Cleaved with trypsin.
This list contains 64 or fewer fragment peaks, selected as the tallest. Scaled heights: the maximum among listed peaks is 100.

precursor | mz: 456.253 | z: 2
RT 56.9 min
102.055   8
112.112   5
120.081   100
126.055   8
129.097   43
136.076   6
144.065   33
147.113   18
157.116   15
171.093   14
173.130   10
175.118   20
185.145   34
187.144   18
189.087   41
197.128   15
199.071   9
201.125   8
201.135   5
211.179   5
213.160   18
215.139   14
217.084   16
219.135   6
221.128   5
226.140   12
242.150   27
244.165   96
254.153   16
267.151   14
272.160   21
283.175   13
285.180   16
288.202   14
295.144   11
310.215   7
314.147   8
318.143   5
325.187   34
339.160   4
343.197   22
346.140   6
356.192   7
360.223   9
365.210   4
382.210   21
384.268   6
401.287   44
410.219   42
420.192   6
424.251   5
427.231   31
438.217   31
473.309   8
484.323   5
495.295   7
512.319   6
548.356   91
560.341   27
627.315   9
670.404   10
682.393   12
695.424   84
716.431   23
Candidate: DTFFLLR [98%]
Molecular formula: C44H66N10O11; Explained intensity: 33%; Order not fixed by the main ion series: D1-T2
Explained peaks: 175.118 y(1); 288.202 y(2); 401.287 y(3); 548.356 y(4); 695.424 y(5); 217.084 b(2); 199.071 b(2)-H2O; 346.140 b(3)-H2O; 189.087 a(2); 120.081 F immonium
Likely interfering peptide: LGANAILGVSLAAAK/3 at m/z 456.95, with 147.113 y(1); 242.150 b(3); 356.192 b(4); 360.223 y(4); 427.231 b(5); 473.309 y(5); 560.341 y(6); 716.431 y(8)